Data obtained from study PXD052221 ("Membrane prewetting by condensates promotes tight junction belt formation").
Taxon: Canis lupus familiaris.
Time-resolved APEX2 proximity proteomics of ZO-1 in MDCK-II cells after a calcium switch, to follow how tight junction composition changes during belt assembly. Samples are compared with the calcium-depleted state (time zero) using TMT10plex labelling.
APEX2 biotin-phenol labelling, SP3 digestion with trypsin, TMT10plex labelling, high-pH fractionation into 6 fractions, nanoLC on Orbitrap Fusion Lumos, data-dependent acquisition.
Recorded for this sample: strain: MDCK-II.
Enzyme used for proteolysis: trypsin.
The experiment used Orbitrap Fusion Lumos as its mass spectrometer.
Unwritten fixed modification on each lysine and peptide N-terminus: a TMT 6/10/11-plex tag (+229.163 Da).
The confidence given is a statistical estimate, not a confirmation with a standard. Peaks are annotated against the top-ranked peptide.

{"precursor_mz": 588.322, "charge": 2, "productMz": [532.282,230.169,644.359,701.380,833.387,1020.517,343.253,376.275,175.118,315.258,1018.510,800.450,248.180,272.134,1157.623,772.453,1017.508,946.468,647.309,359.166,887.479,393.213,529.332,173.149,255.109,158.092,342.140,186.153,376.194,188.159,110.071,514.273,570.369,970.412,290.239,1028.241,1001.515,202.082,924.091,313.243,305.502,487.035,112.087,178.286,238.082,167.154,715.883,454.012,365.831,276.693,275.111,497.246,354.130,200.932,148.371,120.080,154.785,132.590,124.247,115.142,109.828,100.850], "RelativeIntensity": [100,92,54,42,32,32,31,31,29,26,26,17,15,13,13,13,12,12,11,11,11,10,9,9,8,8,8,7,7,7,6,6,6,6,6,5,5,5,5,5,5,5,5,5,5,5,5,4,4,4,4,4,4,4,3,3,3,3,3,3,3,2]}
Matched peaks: y1 = 175.12, y3 = 376.19, y5 = 532.28, y6 = 647.31, y7 = 833.39, b1 = 343.25, b2 = 529.33, b3 = 644.36, b4 = 701.38, b5 = 800.45, b6 = 887.48, b7 = 1001.52, y1-NH3 = 158.09, y2-NH3 = 272.13, y3-NH3 = 359.17, y5-H2O = 514.27, a1 = 315.26, a5 = 772.45, internal SN = 202.08, R-NH3 immonium = 112.09, cleaved tag = 230.17
Proposed sequence: LWDGVSNR - very strong
Formula: C49[13C]4H83N14[15N]O15; Monoisotopic mass: 1174.6298 Da; Bonds covered: 7 of 7; Organism: Canis lupus; Neutral mass: 1174.629 Da; Residues the ladder does not order: none